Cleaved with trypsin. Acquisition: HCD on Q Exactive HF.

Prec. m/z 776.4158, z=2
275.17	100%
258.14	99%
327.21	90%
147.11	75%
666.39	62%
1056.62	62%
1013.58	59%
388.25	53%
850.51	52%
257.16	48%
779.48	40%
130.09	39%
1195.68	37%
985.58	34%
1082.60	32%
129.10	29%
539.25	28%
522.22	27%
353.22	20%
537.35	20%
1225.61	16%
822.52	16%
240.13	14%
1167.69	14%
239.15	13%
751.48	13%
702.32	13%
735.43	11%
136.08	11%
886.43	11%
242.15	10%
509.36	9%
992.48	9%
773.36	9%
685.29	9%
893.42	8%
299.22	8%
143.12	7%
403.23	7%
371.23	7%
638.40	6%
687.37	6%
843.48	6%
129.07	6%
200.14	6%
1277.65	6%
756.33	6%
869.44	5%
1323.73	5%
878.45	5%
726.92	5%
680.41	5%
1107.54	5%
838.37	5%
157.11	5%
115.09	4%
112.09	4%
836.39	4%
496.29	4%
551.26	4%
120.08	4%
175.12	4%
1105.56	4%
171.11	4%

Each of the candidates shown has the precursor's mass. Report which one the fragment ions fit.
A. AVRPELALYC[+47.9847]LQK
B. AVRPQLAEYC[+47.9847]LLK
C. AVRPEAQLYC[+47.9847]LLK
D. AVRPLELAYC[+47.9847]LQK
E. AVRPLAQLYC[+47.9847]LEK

Pick D, AVRPLELAYC[+47.9847]LQK. Counting the matched b and y ions gives 13 for A, 4 for B, 4 for C, 16 for D and 5 for E.

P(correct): 90%
Explained peaks: 147.11 (y1) | 275.17 (y2) | 388.25 (y3) | 539.25 (y4) | 702.32 (y5) | 773.36 (y6) | 886.43 (y7) | 1225.61 (y10) | 171.11 (b2) | 327.21 (b3) | 537.35 (b5) | 666.39 (b6) | 779.48 (b7) | 850.51 (b8) | 1013.58 (b9) | 1277.65 (b11) | 129.10 (y1-H2O) | 130.09 (y1-NH3) | 257.16 (y2-H2O) | 258.14 (y2-NH3) | 371.23 (y3-NH3) | 522.22 (y4-NH3) | 685.29 (y5-NH3) | 756.33 (y6-NH3) | 143.12 (a2) | 299.22 (a3) | 509.36 (a5) | 638.40 (a6) | 751.48 (a7) | 822.52 (a8) | 985.58 (a9) | 242.15 (internal-LQ) | 496.29 (internal-RPLE) | 687.37 (internal-PLELAY) | 112.09 (R-NH3 immonium) | 136.08 (Y immonium)